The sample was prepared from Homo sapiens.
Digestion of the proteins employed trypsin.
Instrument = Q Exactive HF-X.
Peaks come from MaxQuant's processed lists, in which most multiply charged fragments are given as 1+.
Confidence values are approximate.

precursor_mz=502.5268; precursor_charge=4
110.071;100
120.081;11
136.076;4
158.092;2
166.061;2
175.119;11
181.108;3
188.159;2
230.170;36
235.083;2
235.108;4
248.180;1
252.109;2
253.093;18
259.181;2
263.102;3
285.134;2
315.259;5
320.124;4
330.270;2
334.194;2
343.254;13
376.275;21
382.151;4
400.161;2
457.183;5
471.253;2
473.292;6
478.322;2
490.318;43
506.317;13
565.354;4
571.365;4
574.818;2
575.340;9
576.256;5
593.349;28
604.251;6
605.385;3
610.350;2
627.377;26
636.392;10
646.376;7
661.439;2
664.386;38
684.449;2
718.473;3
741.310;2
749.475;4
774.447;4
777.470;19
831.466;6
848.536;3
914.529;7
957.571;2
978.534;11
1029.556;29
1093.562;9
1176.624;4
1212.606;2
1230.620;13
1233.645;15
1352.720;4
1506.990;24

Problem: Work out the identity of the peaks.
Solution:
y1 376.275
y2 490.318
y3 627.377
y4 774.447
y5 831.466
y6 978.534
y7 1093.562
y8 1230.620
b1 343.254
b2 506.317
b3 593.349
b4 664.386
b5 777.470
b6 914.529
b7 1029.556
b8 1176.624
b9 1233.645
y2-NH3 473.292
y3-NH3 610.350
y8-H2O 1212.606
b3-H2O 575.340
b4-H2O 646.376
a1 315.259
a2 478.322
a3 565.354
a4 636.392
a5 749.475
internal-DF-CO 235.108
internal-HN 252.109
internal-HD 253.093
internal-DF 263.102
internal-FH 285.134
internal-DFG 320.124
internal-HDF 400.161
internal-HDFG 457.183
immonium H 110.071
immonium F 120.081
immonium Y 136.076
whole tag 230.170

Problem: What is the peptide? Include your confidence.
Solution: [TMT6plex]-LYSAIHDFGFHNK[TMT6plex]
Estimated probability: 0.99

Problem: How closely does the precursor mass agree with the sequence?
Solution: Theoretical m/z = 502.5268, thus error = +0.1 ppm.

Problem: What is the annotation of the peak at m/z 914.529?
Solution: m/z 914.529 is labelled b6, which refers to the first 6 residues (LYSAIH), charge 1+.

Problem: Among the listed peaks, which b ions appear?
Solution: b1, b2, b3, b4, b5, b6, b7, b8 and b9.

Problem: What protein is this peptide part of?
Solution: Annexin A10 (ANXA10, Q9UJ72), residues 256 to 268.